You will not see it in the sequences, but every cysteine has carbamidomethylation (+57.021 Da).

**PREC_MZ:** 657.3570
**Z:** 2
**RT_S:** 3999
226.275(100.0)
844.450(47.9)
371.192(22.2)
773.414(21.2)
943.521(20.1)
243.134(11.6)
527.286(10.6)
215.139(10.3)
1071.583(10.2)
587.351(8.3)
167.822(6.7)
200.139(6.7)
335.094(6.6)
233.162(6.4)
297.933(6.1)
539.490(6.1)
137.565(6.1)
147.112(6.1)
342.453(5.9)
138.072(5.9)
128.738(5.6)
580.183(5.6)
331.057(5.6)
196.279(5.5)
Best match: LEQVAGEVEALR (90%)
Modifications: none
Chemical formula: C56H96N16O20
Share of listed intensity explained: 47%
Cleavages seen: 5 of 11
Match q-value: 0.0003
Neutral mass: 1312.699 Da
Order taken from the database: L1-E2, G6-E7, V8-R12
Explained peaks:
844.450: y8
371.192: b3
773.414: y7
943.521: y9
243.134: b2
527.286: y10-18^2
215.139: a2
1071.583: y10
587.351: y5

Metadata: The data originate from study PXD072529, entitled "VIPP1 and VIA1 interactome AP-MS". Species listed for the study: Synechocystis sp. PCC 6803 and Chlamydomonas reinhardtii. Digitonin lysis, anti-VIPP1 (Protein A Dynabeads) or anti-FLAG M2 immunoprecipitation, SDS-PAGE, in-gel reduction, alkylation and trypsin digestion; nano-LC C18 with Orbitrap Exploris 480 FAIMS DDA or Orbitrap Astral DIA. Sample conditions: extract: co-immunoprecipitation eluate, in-gel trypsin digest. Protein cleavage by trypsin. How were the ions fragmented? By HCD.